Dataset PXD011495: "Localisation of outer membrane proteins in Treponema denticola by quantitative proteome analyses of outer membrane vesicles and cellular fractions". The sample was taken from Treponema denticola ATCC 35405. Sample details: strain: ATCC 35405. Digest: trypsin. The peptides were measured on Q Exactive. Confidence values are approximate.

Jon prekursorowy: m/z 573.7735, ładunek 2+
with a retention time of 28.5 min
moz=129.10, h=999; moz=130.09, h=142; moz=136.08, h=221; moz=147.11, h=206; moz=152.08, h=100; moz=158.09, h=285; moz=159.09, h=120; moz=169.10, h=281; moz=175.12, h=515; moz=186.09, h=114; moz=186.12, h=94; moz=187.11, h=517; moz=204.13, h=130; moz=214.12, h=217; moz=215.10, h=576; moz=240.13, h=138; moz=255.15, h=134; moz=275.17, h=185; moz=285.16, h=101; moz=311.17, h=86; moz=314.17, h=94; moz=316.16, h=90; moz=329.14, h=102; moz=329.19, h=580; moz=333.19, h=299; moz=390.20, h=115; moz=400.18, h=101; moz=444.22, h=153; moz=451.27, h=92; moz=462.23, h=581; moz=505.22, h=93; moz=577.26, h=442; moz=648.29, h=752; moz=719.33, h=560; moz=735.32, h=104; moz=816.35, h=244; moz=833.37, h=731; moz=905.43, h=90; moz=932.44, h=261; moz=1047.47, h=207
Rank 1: VDVNAADETGR (99%)
Mods: none; Formula: C45H75N15O20; Calculated monoisotopic mass: 1145.5313 Da; Precursor error: +1.0 ppm; Bonds covered: 9 of 10; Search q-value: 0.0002; From protein: Ankyrin repeat protein (TDE_2693, Q73J83); Protein's organism: Treponema denticola; Residues the ladder does not order: T9-G10
Ions assigned: y1-NH3 158.09, y1 175.12, internal-NA 186.09, internal-VN-CO 186.12, a2 187.11, internal-VN 214.12, b2 215.10, internal-VNA 285.16, b3 314.17, y3-NH3 316.16, internal-DVN 329.14, y3 333.19, internal-DVNA 400.18, y4-H2O 444.22, y4 462.23, y5 577.26, y6 648.29, y7 719.33, y8-NH3 816.35, y8 833.37, y9 932.44, y10 1047.47